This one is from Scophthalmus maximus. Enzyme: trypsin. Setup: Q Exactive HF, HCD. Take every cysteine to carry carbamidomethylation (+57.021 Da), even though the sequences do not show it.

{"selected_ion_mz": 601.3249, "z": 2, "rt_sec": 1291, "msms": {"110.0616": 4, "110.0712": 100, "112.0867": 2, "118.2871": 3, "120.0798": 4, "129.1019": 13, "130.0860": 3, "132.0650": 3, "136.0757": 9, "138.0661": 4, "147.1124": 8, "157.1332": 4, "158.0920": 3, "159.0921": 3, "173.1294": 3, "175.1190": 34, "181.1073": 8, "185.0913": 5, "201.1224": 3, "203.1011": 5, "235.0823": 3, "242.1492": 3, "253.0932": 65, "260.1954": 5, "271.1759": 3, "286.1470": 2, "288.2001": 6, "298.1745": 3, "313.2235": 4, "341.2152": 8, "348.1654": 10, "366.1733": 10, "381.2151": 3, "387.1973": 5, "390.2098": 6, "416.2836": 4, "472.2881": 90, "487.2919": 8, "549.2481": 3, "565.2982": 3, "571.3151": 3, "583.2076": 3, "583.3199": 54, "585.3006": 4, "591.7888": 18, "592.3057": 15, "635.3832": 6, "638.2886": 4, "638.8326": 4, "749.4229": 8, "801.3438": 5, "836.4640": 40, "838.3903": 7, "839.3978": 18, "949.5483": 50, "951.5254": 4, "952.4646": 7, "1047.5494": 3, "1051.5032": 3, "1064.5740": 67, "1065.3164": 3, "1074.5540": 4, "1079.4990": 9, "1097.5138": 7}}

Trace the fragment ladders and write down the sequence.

Converting the precursor at m/z 601.3249 (2+) to neutral mass gives 1200.635 Da.

y ions, from the C-terminus, starting at water plus a proton (19.018):
y1 175.1190: +156.1012 = R
y2 288.2001: +113.0811 = L/I
y? 635.3832: +347.1831 = a gap that this step does not resolve
y? 749.4229: +114.0397 = N
y? 836.4640: +87.0411 = S
y? 949.5483: +113.0843 = L/I
y? 1064.5740: +115.0257 = D
Beyond the last y ion, up to the whole peptide (MH+): 137.07 = H

b-ion ladder, read starting at the N-terminus, from a single proton (1.007):
b2 253.0932: +252.0859 = a gap, perhaps D + H
b3 366.1733: +113.0801 = L/I
b? 638.2886: +272.1153 = a gap that this step does not resolve
b? 801.3438: +163.0552 = Y
Remaining mass between the last b ion and MH+ - H2O: 382.29 = a gap that this step does not resolve

Between the cleavages of b 638.2886 and y 635.3832, by the precursor mass: 71.02 = A
Between the cleavages of b 801.3438 and y 288.2001, by the precursor mass: 113.11 = L/I

Spectrum assigned to HDISNAYILR (calc. 1200.625 Da). Note that the steps do not separate L from I.

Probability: 90%
Peak assignments: y1 +R = 175.1190, y2 +L = 288.2001, y5 +AYI = 635.3832, y6 +N = 749.4229, y7 +S = 836.4640, y8 +I = 949.5483, y9 +D = 1064.5740, b2 +HD = 253.0932, b3 +I = 366.1733, b6 +SNA = 638.2886, b7 +Y = 801.3438, y1-NH3 = 158.0920, y2-NH3 = 271.1759, y9-NH3 = 1047.5494, b2-H2O = 235.0823, b3-H2O = 348.1654, b5-H2O = 549.2481, prec-H2O^2 = 592.3057, internal IS-CO = 173.1294, internal IS = 201.1224, H immonium = 110.0712, R-NH3 immonium = 112.0867, Y immonium = 136.0757